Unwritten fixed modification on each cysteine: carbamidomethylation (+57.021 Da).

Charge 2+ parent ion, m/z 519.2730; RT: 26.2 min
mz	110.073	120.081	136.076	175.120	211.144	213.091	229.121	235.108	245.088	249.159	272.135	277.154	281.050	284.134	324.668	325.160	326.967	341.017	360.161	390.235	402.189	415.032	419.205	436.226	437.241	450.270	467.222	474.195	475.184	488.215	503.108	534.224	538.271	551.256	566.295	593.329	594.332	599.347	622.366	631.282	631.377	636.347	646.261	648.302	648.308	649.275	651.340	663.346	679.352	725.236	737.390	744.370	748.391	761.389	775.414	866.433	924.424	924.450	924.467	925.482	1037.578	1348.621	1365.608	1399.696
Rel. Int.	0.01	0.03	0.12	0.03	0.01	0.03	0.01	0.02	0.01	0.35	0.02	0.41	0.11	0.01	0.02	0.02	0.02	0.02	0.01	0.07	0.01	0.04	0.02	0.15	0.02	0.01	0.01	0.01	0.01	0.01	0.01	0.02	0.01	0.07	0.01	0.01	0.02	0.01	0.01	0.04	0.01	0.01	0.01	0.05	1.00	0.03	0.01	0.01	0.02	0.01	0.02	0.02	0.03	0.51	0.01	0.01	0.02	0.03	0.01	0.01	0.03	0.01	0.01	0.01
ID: LYLPDFNR, 99%
Mods: none; Molecular formula: C49H72N12O13; Calculated mass: 1036.5342 Da; Precursor error: -2.6 ppm; Backbone bonds with an ion: 6 of 7
Peaks accounted for:
* 648.308 = y5
* 761.389 = y6
* 277.154 = b2
* 249.159 = a2
* 436.226 = y3
* 136.076 = imm Y
* 390.235 = b3
* 551.256 = y4
* 631.282 = y5-NH3
* 924.450 = y7
* 175.120 = y1
* 120.081 = imm F
* 534.224 = y4-NH3
* 272.135 = y2-NH3
* 744.370 = y6-NH3
* 419.205 = y3-NH3
* 474.195 = PDFN internal
* 211.144 = LP internal

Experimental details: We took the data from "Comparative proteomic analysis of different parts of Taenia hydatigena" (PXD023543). Species: Taenia hydatigena. Peptides were generated by digestion with trypsin. The experiment used TripleTOF 5600 as its mass spectrometer.